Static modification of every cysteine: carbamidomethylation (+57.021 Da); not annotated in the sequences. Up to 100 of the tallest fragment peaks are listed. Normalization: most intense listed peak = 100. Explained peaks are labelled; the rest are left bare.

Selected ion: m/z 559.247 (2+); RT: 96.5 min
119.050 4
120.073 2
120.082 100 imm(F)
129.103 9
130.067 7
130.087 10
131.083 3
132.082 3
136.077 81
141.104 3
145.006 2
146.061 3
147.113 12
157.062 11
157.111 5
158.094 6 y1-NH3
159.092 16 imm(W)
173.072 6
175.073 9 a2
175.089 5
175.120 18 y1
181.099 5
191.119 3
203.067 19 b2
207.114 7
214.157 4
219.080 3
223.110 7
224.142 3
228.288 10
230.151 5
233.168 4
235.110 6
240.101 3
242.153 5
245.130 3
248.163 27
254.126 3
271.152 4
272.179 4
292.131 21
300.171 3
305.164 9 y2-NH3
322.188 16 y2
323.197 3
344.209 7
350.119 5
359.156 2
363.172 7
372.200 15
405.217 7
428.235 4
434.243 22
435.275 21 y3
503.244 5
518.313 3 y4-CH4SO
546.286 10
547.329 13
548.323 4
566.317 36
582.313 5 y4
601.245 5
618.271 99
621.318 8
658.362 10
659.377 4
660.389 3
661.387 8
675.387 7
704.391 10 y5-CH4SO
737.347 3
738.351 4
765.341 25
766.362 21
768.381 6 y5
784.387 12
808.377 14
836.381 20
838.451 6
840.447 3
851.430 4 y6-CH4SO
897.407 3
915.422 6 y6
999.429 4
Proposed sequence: SDM[+15.9949]WM[+15.9949]IFR, confident
Molecular formula: C49H72N12O14S2; Cleavages seen: 6 of 7; Order not shown by the fragments: S1-D2

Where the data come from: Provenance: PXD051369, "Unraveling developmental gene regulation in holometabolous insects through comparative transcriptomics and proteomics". Organism(s): Bombyx mori. Enzymatic digestion was performed using trypsin. Instrument: Orbitrap Exploris 480 (fragmentation by HCD).